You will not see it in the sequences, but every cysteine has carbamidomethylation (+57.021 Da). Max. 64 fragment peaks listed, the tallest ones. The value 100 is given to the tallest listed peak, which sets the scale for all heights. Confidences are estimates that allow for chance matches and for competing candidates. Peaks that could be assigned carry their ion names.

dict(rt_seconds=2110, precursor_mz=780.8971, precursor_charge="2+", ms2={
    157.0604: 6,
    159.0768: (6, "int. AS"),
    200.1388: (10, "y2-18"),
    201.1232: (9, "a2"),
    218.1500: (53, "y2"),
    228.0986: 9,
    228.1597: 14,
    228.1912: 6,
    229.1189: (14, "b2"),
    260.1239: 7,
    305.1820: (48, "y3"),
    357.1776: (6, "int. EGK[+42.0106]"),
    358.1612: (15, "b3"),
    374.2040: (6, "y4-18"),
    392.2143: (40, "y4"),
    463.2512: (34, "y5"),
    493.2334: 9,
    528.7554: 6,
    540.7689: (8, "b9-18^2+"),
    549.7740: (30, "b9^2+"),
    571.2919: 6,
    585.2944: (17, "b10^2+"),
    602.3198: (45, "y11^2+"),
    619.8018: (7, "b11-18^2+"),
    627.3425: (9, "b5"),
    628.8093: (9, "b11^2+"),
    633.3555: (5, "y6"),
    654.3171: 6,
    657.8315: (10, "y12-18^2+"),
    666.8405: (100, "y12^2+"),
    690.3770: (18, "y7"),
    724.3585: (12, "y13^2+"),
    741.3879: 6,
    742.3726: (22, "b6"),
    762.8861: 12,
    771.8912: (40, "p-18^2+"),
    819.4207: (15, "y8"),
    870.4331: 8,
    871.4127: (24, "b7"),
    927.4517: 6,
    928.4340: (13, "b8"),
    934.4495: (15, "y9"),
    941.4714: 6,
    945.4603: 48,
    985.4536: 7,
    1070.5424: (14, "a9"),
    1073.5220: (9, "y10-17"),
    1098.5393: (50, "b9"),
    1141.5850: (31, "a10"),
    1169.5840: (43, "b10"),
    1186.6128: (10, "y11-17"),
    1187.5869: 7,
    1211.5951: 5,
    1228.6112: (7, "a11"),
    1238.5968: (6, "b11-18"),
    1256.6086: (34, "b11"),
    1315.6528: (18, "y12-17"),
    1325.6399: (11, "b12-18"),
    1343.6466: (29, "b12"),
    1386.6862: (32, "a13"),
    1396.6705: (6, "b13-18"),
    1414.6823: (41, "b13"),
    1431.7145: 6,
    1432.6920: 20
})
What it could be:
#1 LDELRDEGK[+42.0106]ASSAK [fairly high]
Calculated mass: 1559.7791 Da; Bond coverage: 12 of 13; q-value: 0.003; Protein match: Albumin (ALB, P02768); Protein's organism: Homo sapiens

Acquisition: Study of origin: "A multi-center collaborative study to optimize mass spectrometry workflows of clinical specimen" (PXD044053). The sample is from Homo sapiens. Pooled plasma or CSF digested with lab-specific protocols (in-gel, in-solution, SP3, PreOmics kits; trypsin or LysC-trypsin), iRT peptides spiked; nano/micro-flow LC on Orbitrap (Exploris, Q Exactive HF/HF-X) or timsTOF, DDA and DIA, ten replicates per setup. The peptides result from digestion with trypsin. Peptides were fragmented with HCD.